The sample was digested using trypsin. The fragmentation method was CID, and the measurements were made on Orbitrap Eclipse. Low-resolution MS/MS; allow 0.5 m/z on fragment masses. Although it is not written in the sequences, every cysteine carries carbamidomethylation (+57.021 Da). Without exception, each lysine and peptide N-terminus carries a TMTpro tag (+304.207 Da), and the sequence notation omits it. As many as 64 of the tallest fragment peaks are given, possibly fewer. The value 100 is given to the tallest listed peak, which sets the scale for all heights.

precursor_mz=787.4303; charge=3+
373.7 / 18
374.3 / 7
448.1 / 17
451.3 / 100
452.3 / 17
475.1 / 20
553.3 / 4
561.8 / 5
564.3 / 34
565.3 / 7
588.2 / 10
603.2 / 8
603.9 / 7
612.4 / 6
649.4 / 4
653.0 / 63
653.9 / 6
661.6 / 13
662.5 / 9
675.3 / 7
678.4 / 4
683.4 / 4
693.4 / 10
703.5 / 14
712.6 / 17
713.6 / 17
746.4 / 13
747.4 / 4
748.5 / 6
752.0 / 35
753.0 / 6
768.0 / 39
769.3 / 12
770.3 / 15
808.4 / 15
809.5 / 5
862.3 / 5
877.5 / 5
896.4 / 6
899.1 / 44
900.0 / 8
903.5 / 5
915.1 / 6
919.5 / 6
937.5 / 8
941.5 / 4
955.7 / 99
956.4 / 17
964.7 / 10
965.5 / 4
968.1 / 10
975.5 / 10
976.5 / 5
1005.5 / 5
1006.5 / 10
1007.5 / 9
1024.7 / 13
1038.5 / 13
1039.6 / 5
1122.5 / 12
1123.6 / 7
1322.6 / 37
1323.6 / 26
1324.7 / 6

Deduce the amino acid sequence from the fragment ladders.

For precursor m/z 787.4303 and charge 3+: neutral mass 2359.269 Da.

y ladder, starting at 19.018 for water plus a proton, read from the C-terminus:
y1 451.3: +432.3 = K(+304.21)
y2 564.3: +113.0 = L/I
y3 693.4: +129.1 = E
y4 808.4: +115.0 = D
y5 937.5: +129.1 = E
y6 1038.5: +101.0 = T
How far from the last y ion to MH+? 1321.8 = a gap (residues unknown)

b series, reading in from the N-terminus, initial value a proton (1.007):
b 747.4: +746.4 = a gap (residues unknown)
b 862.3: +114.9 = D
b 975.5: +113.2 = L/I
b 1122.5: +147.0 = F
b 1322.6: +200.1 = maybe A + E, or L/I + S, or T + V; order not shown

From these steps alone: (746.4 Da)DLF(200.1 Da)TEDELK. Each L may be isoleucine.

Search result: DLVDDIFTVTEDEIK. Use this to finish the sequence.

Gap 746.4 -> [TMTpro]-DLVD (746.414)
Gap 200.1 -> TV (200.116)
The whole peptide comes to 2359.266 Da, against 2359.269 measured.

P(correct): 99%
Peak annotations: [(451.3, "y1"), (564.3, "y2"), (693.4, "y3"), (808.4, "y4"), (937.5, "y5"), (1038.5, "y6"), (747.4, "b4"), (862.3, "b5"), (975.5, "b6"), (1122.5, "b7"), (561.8, "b7++"), (612.4, "b8++"), (1322.6, "b9"), (661.6, "b9++"), (712.6, "b10++"), (899.1, "b13++"), (955.7, "b14++"), (919.5, "y5-H2O"), (653.0, "b9-H2O++"), (703.5, "b10-H2O++"), (768.0, "b11-H2O++"), (452.3, "y1 isotope"), (565.3, "y2 isotope"), (809.5, "y4 isotope"), (976.5, "b6 isotope"), (1039.6, "y6 isotope"), (1123.6, "b7 isotope"), (1323.6, "b9 isotope")]